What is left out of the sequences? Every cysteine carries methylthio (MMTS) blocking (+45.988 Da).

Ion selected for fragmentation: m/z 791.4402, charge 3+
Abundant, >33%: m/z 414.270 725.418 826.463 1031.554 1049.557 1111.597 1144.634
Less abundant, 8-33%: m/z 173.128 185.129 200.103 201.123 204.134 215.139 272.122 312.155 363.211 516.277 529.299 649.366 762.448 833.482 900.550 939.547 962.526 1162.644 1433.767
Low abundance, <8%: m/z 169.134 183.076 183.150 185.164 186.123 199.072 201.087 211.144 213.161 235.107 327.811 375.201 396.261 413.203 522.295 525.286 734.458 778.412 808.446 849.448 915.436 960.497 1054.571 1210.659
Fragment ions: 204.134: y(2), 414.270: y(4), 529.299: y(5), 725.418: y(7), 363.211: y(7)(2+), 826.463: y(8), 939.547: y(9), 1054.571: y(10), 1111.597: y(11), 1210.659: y(12), 185.129: b(2), 649.366: b(6), 762.448: b(7), 833.482: b(8), 962.526: b(9), 1049.557: b(10), 525.286: b(10)(2+), 1162.644: b(11), 1433.767: b(14), 186.123: y(2)-H2O, 396.261: y(4)-H2O, 808.446: y(8)-H2O, 1031.554: b(10)-H2O, 516.277: b(10)-H2O(2+), 1144.634: b(11)-H2O, 734.458: a(7), 173.128: int(SL-CO), 183.076: int(AE-H2O), 183.150: int(PI-CO), 185.164: int(LV-CO), 201.087: int(AE), 201.123: int(SL), 211.144: int(PI), 213.161: int(LV), 215.139: int(IT), 272.122: int(VGD), 312.155: int(PVD), 413.203: int(TPVD)
Interpretation: IALVHDIAESLVGDITPVDPIGK (secure, 99%)
Modifications: none
Chemical formula: C107H178N26O34
Monoisotopic mass: 2371.2999 Da
Mass error: -0.5 ppm
Bond coverage: 15 of 22
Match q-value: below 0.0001

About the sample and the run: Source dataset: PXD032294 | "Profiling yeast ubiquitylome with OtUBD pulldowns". The sample analysed here came from Saccharomyces cerevisiae. Experimental condition: material: whole cell lysate, affinity pulldown eluate; medium: YPD; time: mid-exponential phase. The digestion used trypsin. Spectra were acquired on Q Exactive.